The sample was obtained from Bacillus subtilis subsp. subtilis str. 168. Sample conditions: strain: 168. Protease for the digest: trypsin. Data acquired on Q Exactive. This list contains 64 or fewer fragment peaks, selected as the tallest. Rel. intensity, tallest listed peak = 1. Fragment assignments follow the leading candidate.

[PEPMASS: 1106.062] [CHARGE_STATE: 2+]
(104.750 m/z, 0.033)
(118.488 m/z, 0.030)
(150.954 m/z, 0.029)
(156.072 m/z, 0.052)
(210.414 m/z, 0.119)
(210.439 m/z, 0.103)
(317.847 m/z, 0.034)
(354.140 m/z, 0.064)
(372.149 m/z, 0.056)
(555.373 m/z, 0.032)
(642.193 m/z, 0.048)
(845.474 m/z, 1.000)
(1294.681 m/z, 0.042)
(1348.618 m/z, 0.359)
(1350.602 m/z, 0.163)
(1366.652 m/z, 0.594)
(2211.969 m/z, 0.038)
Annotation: HTD internal 354.140; b7 845.474; y10 1366.652
Best match: KLLHTDHIQM[Oxidation]M[Oxidation]WDLRNK (0.60)
Measured neutral mass: 2210.109 Da